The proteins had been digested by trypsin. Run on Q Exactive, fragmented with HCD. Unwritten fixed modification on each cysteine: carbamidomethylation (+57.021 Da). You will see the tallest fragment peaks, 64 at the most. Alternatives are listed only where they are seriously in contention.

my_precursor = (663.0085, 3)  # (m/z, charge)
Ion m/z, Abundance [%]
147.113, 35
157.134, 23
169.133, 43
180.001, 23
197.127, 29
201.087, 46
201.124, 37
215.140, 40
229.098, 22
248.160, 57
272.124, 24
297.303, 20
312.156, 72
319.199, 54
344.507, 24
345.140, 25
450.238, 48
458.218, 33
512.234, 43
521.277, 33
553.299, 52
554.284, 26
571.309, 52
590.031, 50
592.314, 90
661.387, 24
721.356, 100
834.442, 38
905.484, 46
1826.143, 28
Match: LTQDLPVDAEALEAAMATK, probability 99%
Modifications: none
Chemical formula: C85H143N21O31S
Theoretical neutral mass: 1985.9980 Da
Error: +2.9 ppm
Share of listed intensity explained: 76%
Measured neutral mass: 1986.004 Da
Assignments: y1 147.113; b2-H2O 197.127; internal AE 201.087; b2 215.140; y2 248.160; internal AEA 272.124; internal PVD 312.156; y3 319.199; internal TQD 345.140; y4 450.238; b4 458.218; internal PVDAE 512.234; y5 521.277; b5-H2O 553.299; b5-NH3 554.284; b5 571.309; y6 592.314; y7 721.356; y8 834.442; y9 905.484